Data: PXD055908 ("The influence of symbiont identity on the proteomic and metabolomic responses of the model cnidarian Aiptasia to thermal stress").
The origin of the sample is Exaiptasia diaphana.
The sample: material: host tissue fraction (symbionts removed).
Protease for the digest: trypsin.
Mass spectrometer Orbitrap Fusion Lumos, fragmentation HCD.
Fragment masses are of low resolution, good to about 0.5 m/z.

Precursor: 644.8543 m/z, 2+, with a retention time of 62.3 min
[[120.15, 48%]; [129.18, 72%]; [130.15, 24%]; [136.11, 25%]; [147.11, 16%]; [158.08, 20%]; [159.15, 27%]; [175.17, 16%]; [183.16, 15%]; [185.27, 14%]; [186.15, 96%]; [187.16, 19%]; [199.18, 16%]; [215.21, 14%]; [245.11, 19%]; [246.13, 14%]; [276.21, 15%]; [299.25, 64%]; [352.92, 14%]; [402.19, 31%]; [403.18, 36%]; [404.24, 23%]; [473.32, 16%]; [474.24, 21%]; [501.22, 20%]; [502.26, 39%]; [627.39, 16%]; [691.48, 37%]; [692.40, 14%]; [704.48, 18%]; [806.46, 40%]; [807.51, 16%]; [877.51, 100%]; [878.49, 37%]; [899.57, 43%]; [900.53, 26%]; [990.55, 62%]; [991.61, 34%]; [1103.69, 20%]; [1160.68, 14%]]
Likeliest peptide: [Carbamidomethyl]-AGLIADAFNLAR, probability 0.85; or other, probability 0.15
Chemical formula: C57H93N17O17; Monoisotopic mass: 1287.6935 Da; Mass error: +0.4 ppm; Intensity explained: 58%; Backbone bonds with an ion: 8 of 11; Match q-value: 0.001; Stretches of unproven order: A7-F8, N9-A11
Peak identities: 175.17 -> y1 | 473.32 -> y4 | 691.48 -> y6 | 806.46 -> y7 | 877.51 -> y8 | 990.55 -> y9 | 1103.69 -> y10 | 1160.68 -> y11 | 129.18 -> b1 | 186.15 -> b2 | 299.25 -> b3 | 158.08 -> a2 or y1-NH3 | 120.15 -> immonium F | 692.40 -> y6 iso1 | 807.51 -> y7 iso1 | 878.49 -> y8 iso1 | 991.61 -> y9 iso1